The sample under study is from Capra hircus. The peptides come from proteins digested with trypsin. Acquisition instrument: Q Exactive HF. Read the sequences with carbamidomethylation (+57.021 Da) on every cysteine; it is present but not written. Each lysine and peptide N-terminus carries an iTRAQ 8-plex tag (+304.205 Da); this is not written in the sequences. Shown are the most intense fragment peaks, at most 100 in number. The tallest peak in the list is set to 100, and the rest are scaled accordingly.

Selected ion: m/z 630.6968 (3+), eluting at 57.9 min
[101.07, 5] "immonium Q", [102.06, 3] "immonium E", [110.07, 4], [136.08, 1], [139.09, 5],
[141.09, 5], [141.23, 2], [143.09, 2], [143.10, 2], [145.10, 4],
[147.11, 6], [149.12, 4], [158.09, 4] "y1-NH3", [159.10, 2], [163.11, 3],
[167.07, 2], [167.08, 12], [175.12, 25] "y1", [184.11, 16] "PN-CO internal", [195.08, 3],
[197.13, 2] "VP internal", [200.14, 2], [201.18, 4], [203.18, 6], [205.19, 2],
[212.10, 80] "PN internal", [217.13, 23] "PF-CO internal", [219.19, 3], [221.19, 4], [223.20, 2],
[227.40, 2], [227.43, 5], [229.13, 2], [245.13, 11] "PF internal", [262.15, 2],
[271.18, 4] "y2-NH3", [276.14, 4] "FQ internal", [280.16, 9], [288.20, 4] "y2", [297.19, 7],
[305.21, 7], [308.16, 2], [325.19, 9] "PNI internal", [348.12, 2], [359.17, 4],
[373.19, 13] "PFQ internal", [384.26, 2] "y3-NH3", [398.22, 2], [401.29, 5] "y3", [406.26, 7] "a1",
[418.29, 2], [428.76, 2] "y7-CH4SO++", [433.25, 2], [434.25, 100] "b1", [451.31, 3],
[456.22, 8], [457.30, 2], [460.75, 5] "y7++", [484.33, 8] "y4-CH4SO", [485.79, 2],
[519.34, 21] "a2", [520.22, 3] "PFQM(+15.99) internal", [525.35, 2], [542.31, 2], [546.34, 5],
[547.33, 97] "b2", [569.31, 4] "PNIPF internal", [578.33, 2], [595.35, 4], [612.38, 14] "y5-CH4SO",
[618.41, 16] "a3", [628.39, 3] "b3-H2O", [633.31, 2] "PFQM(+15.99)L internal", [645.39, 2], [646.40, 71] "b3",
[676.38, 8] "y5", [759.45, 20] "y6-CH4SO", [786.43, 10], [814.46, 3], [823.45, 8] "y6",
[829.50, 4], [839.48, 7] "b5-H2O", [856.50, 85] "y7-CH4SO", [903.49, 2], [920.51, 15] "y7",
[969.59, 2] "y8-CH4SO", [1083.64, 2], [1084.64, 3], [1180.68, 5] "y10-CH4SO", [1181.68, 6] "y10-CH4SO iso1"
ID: ELVPNIPFQM(+15.99)LLR (99%)
Modified residues: oxidation on M10
Precursor error: -3.5 ppm
Share of listed intensity explained: 80%
Backbone bonds with an ion: 9 of 12
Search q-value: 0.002
Taxon: Capra hircus
Neutral mass: 1889.069 Da